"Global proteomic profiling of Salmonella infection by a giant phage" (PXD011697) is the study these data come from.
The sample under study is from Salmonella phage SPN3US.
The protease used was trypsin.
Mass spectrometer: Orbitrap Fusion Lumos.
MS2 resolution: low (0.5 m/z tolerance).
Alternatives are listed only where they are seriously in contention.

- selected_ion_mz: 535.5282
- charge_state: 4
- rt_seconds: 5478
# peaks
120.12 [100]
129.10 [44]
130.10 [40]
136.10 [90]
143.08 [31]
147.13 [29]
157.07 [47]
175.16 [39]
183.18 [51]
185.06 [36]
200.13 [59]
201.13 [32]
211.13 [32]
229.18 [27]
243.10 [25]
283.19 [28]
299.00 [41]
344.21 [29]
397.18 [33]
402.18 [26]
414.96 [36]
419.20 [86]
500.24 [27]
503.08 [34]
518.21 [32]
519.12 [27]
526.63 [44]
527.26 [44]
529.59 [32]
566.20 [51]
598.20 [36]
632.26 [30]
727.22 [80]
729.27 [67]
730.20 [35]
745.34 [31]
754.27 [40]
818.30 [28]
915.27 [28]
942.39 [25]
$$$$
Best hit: AISEHYTIPLEGVYFPFR [0.90]
Calculated mass: 2138.0837 Da; Mass error: +0.0 ppm; Explained intensity: 37%; Backbone bonds with an ion: 6 of 17; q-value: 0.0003; Source protein: Uncharacterized protein (SPN3US_0069, G5DEG2); Protein's organism: Salmonella phage
What each peak is:
120.12,Imm-F
136.10,Imm-Y
157.07,a2 or y1-H2O
175.16,y1
185.06,b2
402.18,y3-NH3 or b7++
419.20,y3
566.20,y4
729.27,y5
730.20,y5 13C
915.27,b8